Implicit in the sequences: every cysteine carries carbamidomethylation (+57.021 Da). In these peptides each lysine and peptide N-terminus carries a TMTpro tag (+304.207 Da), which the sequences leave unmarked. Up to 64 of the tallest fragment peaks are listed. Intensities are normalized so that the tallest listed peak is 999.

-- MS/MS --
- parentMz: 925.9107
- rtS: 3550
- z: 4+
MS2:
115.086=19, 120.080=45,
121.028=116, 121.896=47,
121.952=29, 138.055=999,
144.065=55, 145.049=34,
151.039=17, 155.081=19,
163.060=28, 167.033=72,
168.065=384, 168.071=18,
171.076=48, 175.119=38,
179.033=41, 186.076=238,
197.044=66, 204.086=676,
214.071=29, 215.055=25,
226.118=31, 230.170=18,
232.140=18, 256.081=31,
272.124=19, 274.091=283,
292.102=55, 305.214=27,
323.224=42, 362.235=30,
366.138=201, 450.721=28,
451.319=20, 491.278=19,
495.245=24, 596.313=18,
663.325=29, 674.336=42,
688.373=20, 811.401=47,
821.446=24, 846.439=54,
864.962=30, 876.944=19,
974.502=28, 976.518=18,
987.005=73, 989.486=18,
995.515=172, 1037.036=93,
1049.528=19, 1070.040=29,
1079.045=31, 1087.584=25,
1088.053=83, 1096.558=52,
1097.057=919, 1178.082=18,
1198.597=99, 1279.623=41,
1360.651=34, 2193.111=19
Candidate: FN[Glycan:HexNAc3Hex5NeuAc1]SSYLQGTNQITGR, highly likely
Intensity explained: 75%
Neutral mass: 3699.614 Da
Fragment ions:
Imm-F 120.08
oxonium HexNAc fragment 138.06
oxonium HexNAc fragment 144.07
oxonium HexNAc-2H2O 168.07
y1 175.12
oxonium HexNAc-H2O 186.08
oxonium HexNAc 204.09
y2 232.14
oxonium NeuAc-H2O 274.09
oxonium NeuAc 292.10
cleaved tag 305.21
oxonium HexHexNAc 366.14
y6 688.37
y8 846.44
y9 974.50
Y0++ 995.52
y10 1087.58
Y1++ 1097.06
Y2++ 1198.60
Y3++ 1279.62
Y4++ 1360.65
Y1 2193.11

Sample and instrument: Sample origin: Homo sapiens. For digestion, trypsin was used. Acquired on Orbitrap Exploris 480 with HCD.